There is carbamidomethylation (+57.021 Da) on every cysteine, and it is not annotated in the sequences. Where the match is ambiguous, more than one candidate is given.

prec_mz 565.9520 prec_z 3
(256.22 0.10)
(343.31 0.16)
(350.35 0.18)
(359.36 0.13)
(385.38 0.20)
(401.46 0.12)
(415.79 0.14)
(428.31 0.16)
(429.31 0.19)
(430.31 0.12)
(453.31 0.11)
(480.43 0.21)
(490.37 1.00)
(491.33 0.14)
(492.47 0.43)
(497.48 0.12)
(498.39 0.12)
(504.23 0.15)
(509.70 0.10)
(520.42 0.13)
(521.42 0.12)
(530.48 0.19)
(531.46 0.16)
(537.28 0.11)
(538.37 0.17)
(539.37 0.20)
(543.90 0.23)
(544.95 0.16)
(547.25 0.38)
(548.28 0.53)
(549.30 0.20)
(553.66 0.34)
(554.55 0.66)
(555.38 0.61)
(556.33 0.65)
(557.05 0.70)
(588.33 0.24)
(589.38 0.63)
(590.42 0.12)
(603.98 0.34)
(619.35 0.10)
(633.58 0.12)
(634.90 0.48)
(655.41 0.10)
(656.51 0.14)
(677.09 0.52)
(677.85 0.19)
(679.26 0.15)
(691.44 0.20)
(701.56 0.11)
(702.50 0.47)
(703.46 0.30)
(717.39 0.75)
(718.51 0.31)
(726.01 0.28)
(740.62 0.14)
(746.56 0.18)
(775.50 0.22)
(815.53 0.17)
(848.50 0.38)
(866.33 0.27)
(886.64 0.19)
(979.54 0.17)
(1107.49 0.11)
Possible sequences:
1. GEQLCDYLQVFPVK | 0.99
Formula: C77H118N18O23S; Matched intensity: 39%; Cleavages seen: 11 of 13; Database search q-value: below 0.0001; Observed mass: 1694.834 Da; Order not fixed by the main ion series: G1-Q3
Peak labels:
343.31  y3
359.36  y6^2
415.79  y7^2
428.31  b4
490.37  y4
491.33  y4+i
497.48  y8^2
554.55  b9^2
588.33  b5
589.38  y5
590.42  y5+i
603.98  b10^2
634.90  y10^2
691.44  y11^2
717.39  y6
718.51  y6+i
726.01  b12^2
775.50  b13^2
866.33  b7
979.54  b8
1107.49  b9

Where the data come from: Biological source: Magallana gigas. Recorded for this sample: material: gill mitochondria; extract: phosphoprotein-enriched mitochondrial proteins. The proteins underwent trypsin digestion. Fragment tolerance: 0.5 m/z.